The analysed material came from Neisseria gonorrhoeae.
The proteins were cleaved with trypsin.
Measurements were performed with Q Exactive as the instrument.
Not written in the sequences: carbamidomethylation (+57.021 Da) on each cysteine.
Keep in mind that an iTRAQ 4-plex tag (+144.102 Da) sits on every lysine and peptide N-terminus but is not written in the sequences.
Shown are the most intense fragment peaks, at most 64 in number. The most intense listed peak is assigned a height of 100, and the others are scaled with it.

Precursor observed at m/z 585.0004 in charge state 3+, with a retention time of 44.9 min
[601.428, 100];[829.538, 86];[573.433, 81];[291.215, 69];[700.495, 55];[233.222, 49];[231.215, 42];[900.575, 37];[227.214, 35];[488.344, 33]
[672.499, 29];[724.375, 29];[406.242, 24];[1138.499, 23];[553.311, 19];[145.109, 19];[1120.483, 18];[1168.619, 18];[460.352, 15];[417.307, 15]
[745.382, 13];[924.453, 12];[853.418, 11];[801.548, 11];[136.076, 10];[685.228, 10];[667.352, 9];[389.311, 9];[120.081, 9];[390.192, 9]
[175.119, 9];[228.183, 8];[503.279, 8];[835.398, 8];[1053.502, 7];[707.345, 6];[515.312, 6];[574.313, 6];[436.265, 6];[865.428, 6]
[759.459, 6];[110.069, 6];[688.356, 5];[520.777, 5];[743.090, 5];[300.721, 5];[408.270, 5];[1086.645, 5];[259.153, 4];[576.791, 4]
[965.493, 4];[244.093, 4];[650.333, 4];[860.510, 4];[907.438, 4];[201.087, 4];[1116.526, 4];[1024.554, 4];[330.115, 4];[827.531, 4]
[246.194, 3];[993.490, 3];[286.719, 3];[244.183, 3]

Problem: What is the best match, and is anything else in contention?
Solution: {"KALVEAEGNFDK": "99%"}

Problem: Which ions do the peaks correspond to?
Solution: 291.215 is y1+; 406.242 is y2+; 553.311 is y3+; 667.352 is y4+; 724.375 is y5+; 853.418 is y6+; 924.453 is y7+; 1053.502 is y8+; 576.791 is y9++; 417.307 is b1+; 488.344 is b2+; 601.428 is b3+; 700.495 is b4+; 829.538 is b5+; 900.575 is b6+; 515.312 is b7++; 1086.645 is b8+; 650.333 is y4-NH3+; 707.345 is y5-NH3+; 389.311 is a1+; 460.352 is a2+; 573.433 is a3+; 672.499 is a4+; 801.548 is a5+; 201.087 is internal EA; 120.081 is F immonium; 145.109 is tag ion

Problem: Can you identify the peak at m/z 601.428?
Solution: m/z 601.428 is labelled b3+, which refers to the first 3 residues (KAL), charge 1+.

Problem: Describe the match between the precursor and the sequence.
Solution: Theoretical m/z = 585.0000, thus error = +0.6 ppm.

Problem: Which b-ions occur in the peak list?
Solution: b1, b2, b3, b4, b5, b6, b7 and b8.

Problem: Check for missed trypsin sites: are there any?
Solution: Missed sites: 1, after K1.